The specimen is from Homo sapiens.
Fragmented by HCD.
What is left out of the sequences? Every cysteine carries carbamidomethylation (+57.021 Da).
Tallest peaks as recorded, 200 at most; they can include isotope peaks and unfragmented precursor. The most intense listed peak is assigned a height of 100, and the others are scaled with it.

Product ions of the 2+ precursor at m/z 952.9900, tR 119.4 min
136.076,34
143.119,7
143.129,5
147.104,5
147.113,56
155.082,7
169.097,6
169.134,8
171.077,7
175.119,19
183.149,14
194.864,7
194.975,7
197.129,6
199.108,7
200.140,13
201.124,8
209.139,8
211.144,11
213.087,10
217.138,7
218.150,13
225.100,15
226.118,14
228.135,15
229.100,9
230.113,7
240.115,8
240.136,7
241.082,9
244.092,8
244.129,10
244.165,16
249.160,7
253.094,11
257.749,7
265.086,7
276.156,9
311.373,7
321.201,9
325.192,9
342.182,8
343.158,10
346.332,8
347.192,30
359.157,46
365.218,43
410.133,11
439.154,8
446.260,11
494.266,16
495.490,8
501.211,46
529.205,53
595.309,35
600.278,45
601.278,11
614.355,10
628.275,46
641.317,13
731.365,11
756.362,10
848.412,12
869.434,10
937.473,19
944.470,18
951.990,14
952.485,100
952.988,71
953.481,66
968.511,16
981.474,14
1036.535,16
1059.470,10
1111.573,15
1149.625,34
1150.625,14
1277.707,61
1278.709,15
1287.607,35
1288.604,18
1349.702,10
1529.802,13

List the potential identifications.
#1 FEDHVKLVNEVTEFAK: near certain, 99%

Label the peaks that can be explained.
147.113 [y_1], 200.140 [y_2-18], 201.124 [y_2-17], 218.150 [y_2], 365.218 [y_3], 494.266 [y_4], 501.211 [a_4], 529.205 [b_4], 595.309 [y_5], 600.278 [a_5], 601.278 [a_5 13C], 628.275 [b_5], 756.362 [b_6], 937.473 [y_8], 944.470 [prec-17(2+)], 952.988 [prec(2+)], 953.481 [prec(2+) 13C], 968.511 [b_8], 1036.535 [y_9], 1149.625 [y_10], 1150.625 [y_10 13C], 1277.707 [y_11], 1278.709 [y_11 13C]